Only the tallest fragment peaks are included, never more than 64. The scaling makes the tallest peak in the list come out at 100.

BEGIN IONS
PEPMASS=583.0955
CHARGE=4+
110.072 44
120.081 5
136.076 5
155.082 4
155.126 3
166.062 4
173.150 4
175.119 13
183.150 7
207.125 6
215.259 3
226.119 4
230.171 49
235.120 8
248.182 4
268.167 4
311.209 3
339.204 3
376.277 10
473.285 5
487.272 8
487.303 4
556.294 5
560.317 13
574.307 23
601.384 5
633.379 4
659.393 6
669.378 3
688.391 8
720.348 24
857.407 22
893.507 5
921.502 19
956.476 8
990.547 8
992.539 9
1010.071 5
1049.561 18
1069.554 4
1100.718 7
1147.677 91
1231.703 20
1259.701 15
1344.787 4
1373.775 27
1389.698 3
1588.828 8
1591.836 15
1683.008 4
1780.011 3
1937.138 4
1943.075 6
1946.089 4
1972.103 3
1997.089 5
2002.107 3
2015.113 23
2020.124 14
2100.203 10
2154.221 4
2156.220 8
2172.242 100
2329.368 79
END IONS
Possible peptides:
- (tmt)-YSEEMK(tmt)K(tmt)IQEK(tmt) (prob. 90%)
Formula: C93[13C]16H181N19[15N]4O29S; Residues whose order the peaks leave open: S2-I8, Q9-E10
Annotated peaks:
y1 +K(tmt) 376.28
y3 +QE 633.38
y10 1937.14
y2-H2O 487.30
b4-H2O 720.35
prec 2329.37
imm Y 136.08
tag ion 230.17

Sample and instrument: The sample is from Homo sapiens. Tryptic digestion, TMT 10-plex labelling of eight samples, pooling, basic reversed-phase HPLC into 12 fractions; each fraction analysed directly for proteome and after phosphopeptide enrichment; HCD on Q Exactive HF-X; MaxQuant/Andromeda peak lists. Conditions of this sample: strain: iPSC line with NKX2-1 GFP and SFTPC tdTomato reporters; material: iPSC-derived alveolar epithelial type 2 cells; genotype: doxycycline-inducible KRAS G12D in AAVS1; extract: whole proteome; tmt mix: doxycycline vs vehicle. The digesting enzyme was trypsin. The instrument was Q Exactive HF-X. Multiply charged fragments may be listed at their singly charged m/z, since the data were charge-deconvoluted.